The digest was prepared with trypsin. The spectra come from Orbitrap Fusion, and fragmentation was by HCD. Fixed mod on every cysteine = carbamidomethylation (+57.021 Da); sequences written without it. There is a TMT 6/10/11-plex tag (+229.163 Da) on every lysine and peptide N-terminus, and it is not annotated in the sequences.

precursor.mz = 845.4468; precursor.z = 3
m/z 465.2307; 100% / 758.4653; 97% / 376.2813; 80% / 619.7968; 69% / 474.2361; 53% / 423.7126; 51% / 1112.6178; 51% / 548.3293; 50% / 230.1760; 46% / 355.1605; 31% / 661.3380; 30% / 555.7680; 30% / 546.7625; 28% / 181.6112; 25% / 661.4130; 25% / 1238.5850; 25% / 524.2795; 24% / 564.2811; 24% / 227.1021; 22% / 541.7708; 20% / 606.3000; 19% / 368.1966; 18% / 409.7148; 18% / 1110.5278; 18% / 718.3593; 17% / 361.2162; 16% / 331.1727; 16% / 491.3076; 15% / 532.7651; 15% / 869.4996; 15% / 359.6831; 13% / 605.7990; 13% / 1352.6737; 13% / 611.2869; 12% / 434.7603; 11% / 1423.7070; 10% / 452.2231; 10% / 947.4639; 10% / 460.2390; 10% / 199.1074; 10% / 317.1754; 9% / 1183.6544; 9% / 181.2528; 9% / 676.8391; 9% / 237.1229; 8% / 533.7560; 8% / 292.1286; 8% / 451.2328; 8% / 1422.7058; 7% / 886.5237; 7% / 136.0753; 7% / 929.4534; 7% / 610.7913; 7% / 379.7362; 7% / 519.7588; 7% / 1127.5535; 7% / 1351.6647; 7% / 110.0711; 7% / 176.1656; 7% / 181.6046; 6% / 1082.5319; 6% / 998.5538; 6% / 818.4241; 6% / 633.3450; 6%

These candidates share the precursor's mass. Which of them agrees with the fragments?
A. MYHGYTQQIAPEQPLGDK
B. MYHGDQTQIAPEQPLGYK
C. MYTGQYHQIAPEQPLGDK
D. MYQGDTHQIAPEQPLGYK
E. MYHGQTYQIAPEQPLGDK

Best fit: E
The counts of b and y ions that match are 21 for A, 7 for B, 17 for C, 3 for D and 24 for E.

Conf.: confident
Peak identities: 110.0711 (imm(H)) | 136.0753 (imm(Y)) | 199.1074 (PE-CO internal) | 227.1021 (PE internal) | 292.1286 (YQ internal) | 331.1727 (b3++) | 355.1605 (PEQ internal) | 359.6831 (b4++) | 361.2162 (b1+) | 376.2813 (y1+) | 379.7362 (y5++) | 423.7126 (b5++) | 434.7603 (y6-H2O++) | 465.2307 (b6-H2O++) | 474.2361 (b6++) | 491.3076 (y2+) | 524.2795 (b2+) | 546.7625 (b7-H2O++) | 548.3293 (y3+) | 555.7680 (b7++) | 610.7913 (b8-H2O++) | 611.2869 (b8-NH3++) | 619.7968 (b8++) | 633.3450 (a3+) | 661.3380 (b3+) | 661.4130 (y4+) | 718.3593 (b4+) | 758.4653 (y5+) | 869.4996 (y6-NH3+) | 886.5237 (y6+) | 929.4534 (b6-H2O+) | 947.4639 (b6+) | 998.5538 (y7-NH3+) | 1082.5319 (a7+) | 1110.5278 (b7+) | 1112.6178 (y8+) | 1183.6544 (y9+) | 1238.5850 (b8+) | 1351.6647 (b9+) | 1422.7058 (b10+) | 1423.7070 (b10+ iso1)